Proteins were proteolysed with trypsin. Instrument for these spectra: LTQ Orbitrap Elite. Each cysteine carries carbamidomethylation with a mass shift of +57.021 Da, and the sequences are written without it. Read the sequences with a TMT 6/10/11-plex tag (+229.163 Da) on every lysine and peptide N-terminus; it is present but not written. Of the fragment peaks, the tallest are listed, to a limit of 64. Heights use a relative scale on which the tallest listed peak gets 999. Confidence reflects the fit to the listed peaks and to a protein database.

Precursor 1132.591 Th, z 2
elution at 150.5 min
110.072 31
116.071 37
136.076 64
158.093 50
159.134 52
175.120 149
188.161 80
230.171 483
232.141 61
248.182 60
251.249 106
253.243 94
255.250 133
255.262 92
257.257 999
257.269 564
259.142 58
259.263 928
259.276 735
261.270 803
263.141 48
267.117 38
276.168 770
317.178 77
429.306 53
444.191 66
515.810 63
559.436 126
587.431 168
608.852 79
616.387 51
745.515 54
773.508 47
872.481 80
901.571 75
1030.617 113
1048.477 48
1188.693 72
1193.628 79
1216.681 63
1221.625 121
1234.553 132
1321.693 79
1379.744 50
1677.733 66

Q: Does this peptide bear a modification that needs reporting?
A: The answer is no.

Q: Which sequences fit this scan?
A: KWQEWYVYMTDTR
Confidence: 0.99

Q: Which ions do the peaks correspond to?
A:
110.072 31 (?)
116.071 37 (?)
136.076 64 (imm. Y)
158.093 50 (y1-NH3)
159.134 52 (?)
175.120 149 (y1)
188.161 80 (?)
230.171 483 (whole tag)
232.141 61 (?)
248.182 60 (?)
251.249 106 (?)
253.243 94 (?)
255.250 133 (?)
255.262 92 (?)
257.257 999 (?)
257.269 564 (?)
259.142 58 (y2-NH3)
259.263 928 (?)
259.276 735 (?)
261.270 803 (?)
263.141 48 (?)
267.117 38 (?)
276.168 770 (y2)
317.178 77 (?)
429.306 53 (?)
444.191 66 (int(WQE))
515.810 63 (?)
559.436 126 (a1)
587.431 168 (b1)
608.852 79 (?)
616.387 51 (?)
745.515 54 (a2)
773.508 47 (b2)
872.481 80 (?)
901.571 75 (b3)
1030.617 113 (b4)
1048.477 48 (y8)
1188.693 72 (a5)
1193.628 79 (?)
1216.681 63 (b5)
1221.625 121 (?)
1234.553 132 (y9)
1321.693 79 (?)
1379.744 50 (b6)
1677.733 66 (y12)